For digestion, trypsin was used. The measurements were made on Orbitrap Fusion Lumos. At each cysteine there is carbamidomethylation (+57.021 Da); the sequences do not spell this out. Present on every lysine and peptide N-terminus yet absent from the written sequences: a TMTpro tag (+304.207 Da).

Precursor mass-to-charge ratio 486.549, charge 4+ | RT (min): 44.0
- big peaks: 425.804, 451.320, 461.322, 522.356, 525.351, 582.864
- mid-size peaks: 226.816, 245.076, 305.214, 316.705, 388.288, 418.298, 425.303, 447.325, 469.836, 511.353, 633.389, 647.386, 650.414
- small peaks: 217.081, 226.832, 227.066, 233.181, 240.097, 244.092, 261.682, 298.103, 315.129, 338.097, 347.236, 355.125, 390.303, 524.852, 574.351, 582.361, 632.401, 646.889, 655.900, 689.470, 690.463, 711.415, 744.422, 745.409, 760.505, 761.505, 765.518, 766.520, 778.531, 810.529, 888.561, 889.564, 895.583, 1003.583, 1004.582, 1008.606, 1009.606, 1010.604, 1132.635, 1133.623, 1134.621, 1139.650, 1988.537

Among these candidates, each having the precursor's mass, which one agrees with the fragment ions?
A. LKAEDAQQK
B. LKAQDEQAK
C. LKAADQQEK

B.

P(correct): 99%
Fragment matches: 451.32 [y1]; 522.36 [y2]; 261.68 [y2^2]; 650.41 [y3]; 418.30 [b1]; 425.80 [b2^2]; 461.32 [b3^2]; 525.35 [b4^2]; 582.86 [b5^2]; 647.39 [b6^2]; 711.42 [b7^2]; 632.40 [y3-H2O]; 633.39 [y3-NH3]; 574.35 [b5-NH3^2]; 390.30 [a1]; 217.08 [DE-CO internal]; 227.07 [DE-H2O internal]; 244.09 [QD internal]; 245.08 [DE internal]; 315.13 [AQD internal]; 305.21 [cleaved tag]